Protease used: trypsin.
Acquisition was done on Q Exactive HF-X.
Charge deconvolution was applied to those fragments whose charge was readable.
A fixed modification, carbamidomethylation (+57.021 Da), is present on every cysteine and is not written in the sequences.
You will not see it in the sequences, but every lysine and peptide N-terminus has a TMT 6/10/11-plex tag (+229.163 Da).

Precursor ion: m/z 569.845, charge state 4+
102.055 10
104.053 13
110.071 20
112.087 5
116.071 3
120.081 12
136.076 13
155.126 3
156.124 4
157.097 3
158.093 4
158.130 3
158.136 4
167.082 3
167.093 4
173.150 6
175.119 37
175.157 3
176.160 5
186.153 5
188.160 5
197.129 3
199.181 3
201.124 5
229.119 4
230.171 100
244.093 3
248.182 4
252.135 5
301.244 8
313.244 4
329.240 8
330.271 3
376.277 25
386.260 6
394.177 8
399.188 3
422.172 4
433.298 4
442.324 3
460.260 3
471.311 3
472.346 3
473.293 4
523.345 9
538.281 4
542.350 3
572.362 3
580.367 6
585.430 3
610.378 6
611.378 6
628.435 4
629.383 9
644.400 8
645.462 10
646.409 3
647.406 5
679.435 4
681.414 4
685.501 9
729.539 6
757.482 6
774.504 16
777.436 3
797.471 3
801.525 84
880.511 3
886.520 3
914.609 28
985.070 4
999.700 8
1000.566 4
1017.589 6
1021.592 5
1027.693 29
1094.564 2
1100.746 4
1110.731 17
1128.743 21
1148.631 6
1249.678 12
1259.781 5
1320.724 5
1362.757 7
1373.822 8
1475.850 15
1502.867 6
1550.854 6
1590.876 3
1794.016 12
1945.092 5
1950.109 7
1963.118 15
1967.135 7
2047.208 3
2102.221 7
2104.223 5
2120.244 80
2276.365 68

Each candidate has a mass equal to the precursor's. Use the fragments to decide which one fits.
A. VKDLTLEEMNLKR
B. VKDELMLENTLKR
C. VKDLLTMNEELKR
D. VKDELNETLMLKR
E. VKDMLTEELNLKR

C, which is VKDLLTMNEELKR.

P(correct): 99%
Fragment annotation: 102.055 is immonium E | 104.053 is immonium M | 112.087 is immonium R-NH3 | 158.093 is y1-NH3 | 175.119 is y1 | 230.171 is tag ion | 301.244 is a1 | 329.240 is b1 | 628.435 is y3-NH3 | 645.462 is y3 | 757.482 is y4-NH3 | 774.504 is y4 | 801.525 is b3 | 886.520 is y5-NH3 | 914.609 is b4 | 999.700 is a5 | 1000.566 is y6-NH3 | 1017.589 is y6 | 1027.693 is b5 | 1100.746 is a6 | 1110.731 is b6-H2O | 1128.743 is b6 | 1148.631 is y7 | 1249.678 is y8 | 1259.781 is b7 | 1362.757 is y9 | 1373.822 is b8 | 1475.850 is y10 | 1502.867 is b9 | 1590.876 is y11 | 2276.365 is prec